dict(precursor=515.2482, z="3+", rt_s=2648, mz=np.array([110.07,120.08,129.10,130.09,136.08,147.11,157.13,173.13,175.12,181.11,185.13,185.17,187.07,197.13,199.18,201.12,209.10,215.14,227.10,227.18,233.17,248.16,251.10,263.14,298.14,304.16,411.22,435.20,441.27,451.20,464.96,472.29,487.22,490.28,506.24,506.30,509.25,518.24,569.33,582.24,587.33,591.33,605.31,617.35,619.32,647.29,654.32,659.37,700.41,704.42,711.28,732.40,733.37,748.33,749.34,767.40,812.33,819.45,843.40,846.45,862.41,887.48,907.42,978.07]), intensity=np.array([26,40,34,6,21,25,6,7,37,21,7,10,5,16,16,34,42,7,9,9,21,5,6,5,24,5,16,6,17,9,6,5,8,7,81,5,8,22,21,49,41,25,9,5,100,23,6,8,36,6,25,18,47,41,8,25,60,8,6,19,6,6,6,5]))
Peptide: HAPEALLTEMM(ox)ER (95%)
Modified residues: oxidation on M11; Formula: C64H106N18O22S2; Mass error: +3.7 ppm; Explained intensity: 52%; From protein: VPS35 endosomal protein-sorting factor-like (VPS35L, Q7Z3J2); Protein positions: 405-417; Species: Homo sapiens; Precursor neutral mass: 1542.723 Da; Residues whose order the peaks leave open: H1-A2, P3-E4
Fragment annotation: 175.12 (y1), 304.16 (y2), 451.20 (y3), 582.24 (y4), 711.28 (y5), 812.33 (y6), 209.10 (b2), 435.20 (b4), 506.24 (b5), 619.32 (b6), 732.40 (b7), 518.24 (y4-CH4SO), 647.29 (y5-CH4SO), 748.33 (y6-CH4SO), 907.42 (y7-H2O), 181.11 (a2), 591.33 (a6), 704.42 (a7), 509.25 (prec-H2O^3), 298.14 (int. APE), 411.22 (int. PEAL), 110.07 (imm. H)

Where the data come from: The specimen is from Homo sapiens. Peptides were fragmented with HCD.